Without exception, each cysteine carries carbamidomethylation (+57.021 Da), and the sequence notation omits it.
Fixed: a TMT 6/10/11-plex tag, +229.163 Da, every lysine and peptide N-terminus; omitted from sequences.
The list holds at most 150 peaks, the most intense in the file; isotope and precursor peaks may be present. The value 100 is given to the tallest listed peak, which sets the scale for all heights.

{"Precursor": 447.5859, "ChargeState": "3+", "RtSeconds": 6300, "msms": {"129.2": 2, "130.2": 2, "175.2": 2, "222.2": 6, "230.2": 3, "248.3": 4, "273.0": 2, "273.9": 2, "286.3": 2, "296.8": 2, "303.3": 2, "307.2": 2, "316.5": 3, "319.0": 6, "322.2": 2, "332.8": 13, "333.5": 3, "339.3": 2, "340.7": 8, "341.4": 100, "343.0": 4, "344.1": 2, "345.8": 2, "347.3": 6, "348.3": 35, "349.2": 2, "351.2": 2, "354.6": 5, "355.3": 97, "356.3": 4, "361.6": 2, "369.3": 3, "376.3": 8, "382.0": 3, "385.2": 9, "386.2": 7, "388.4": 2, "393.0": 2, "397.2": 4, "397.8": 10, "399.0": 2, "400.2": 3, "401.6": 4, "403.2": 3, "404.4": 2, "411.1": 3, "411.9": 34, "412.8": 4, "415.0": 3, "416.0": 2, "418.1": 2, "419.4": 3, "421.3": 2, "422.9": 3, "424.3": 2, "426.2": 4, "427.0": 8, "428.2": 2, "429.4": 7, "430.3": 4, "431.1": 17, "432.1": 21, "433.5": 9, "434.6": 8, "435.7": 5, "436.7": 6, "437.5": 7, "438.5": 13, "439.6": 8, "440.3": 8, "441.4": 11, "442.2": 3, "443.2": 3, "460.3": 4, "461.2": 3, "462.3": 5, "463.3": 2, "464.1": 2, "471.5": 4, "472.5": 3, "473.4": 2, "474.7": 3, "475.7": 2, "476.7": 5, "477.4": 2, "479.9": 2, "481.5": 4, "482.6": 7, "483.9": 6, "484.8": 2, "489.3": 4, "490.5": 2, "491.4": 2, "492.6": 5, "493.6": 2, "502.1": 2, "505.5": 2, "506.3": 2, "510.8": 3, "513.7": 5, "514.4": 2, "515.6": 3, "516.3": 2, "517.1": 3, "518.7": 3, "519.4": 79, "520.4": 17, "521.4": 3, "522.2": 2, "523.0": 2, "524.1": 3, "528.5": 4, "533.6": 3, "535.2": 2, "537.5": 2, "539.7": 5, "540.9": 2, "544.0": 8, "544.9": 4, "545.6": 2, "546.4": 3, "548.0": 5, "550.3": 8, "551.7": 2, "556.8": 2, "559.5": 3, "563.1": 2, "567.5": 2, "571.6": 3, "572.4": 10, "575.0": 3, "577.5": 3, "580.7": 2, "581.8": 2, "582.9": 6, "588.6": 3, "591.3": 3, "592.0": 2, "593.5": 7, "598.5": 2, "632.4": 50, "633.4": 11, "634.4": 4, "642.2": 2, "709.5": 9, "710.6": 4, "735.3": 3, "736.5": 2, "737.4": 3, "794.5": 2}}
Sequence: GVWHLGWTR [high, 95%]
Modified residues: only the fixed ones
Calculated monoisotopic mass: 1339.7352 Da
Precursor mass error: +0.5 ppm
Matched intensity: 34%
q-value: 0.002
Order not fixed by the main ion series: G1-W3, W7-R9
Ion assignments: b4^2 355.3; y6-H2O^2 376.3; y6^2 385.2; b5^2 411.9; y3 462.3; y3 M+1 463.3; y4 519.4; y4 M+1 520.4; b3 572.4; y5 632.4; y5 M+1 633.4; b4 709.5; b4 M+1 710.6

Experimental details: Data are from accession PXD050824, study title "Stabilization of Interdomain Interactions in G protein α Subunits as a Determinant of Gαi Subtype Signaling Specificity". Material from Homo sapiens was analysed. Protease: trypsin. Acquisition details: instrument Orbitrap Fusion, fragmentation CID. MS2 resolution: low (0.5 m/z tolerance).